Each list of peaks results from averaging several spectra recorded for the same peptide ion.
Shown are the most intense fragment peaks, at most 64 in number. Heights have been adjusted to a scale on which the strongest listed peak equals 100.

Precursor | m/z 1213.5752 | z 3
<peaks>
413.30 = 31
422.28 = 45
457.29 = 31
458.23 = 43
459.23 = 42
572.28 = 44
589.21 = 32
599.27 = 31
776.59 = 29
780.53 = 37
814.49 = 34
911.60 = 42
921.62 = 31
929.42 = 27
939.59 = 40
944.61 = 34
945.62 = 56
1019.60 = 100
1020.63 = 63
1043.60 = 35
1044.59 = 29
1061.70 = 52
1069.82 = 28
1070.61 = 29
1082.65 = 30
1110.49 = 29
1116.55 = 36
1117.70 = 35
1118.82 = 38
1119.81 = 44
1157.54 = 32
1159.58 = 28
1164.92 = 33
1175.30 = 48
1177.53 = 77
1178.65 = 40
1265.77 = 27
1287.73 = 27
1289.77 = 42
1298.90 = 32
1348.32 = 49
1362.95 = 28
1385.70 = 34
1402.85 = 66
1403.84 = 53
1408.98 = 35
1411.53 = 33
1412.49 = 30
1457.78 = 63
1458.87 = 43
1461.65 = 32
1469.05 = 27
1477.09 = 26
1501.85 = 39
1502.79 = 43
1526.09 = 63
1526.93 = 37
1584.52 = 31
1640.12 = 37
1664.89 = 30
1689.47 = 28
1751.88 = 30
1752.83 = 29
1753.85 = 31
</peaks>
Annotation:
589.21	y5
945.62	y8
1159.58	y10
1287.73	y11
1402.85	y12
1501.85	y13
1664.89	y14
1751.88	y15
911.60	b8
1082.65	b10
944.61	b17++
1069.82	b19++
1526.09	b27++
1640.12	b29++
1477.09	b27-H3PO4++
1362.95	b25-H3PO4++ or b12
1403.84	y12 13C
1502.79	y13 13C
1752.83	y15 13C
Peptide matches:
- EKKPSNINGNIS[Phospho]PVSELSYVDQDVQDIDLDNL (fair)
- EKKPSNINGNISPVS[Phospho]ELSYVDQDVQDIDLDNL (speculative)

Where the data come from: The origin of the sample is Plasmodium falciparum. Spectra were acquired by CID fragmentation. Fragment masses are of low resolution, good to about 0.5 m/z.